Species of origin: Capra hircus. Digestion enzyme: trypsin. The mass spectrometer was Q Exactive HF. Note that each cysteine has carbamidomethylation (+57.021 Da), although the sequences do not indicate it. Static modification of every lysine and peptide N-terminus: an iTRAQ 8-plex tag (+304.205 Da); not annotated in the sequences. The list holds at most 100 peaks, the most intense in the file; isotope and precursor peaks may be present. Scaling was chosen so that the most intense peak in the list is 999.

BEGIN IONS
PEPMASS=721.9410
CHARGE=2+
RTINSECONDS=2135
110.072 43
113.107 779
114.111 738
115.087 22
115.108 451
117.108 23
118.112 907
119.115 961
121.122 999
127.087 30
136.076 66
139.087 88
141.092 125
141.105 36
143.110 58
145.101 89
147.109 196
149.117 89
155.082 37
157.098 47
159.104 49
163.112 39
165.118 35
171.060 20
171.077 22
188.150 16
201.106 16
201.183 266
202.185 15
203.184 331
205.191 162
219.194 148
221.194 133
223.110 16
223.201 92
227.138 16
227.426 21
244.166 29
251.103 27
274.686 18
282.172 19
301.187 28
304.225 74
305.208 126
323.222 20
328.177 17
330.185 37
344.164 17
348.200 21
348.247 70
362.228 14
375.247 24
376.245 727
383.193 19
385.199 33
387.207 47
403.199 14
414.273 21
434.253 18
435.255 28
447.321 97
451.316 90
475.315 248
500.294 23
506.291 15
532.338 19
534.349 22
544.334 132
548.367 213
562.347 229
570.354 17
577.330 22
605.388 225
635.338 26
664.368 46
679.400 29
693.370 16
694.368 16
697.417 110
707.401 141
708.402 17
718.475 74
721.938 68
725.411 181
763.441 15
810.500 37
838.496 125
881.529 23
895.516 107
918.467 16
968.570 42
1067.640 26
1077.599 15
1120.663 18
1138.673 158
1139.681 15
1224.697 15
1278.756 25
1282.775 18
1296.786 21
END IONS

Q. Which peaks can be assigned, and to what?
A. reporter 121.122, reporter 119.115, reporter 118.112, reporter 113.107, reporter 114.111, b1 376.245, reporter 115.108, b2 475.315, b3 562.347, y3 605.388, y2 548.367, b4 725.411, b4-H2O 707.401, b3-H2O 544.334, b5 838.496, a4 697.417, b6 895.516, a2 447.321, y1 451.316, y4 718.475, a1 348.247, prec²⁺ 721.938, imm Y 136.076, y6 968.570, a5 810.500, internal GP 155.082, internal GP-CO 127.087, internal SY 251.103, y7 1067.640, reporter 117.108, y5 881.529, a3 534.349, b4-H2O+i 708.402

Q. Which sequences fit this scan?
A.
- AVSYLGPK [very strong, 99%]

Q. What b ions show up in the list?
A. b1, b2, b3, b4, b5 and b6.

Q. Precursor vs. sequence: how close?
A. Calculated m/z: 721.9450; error: -5.5 ppm.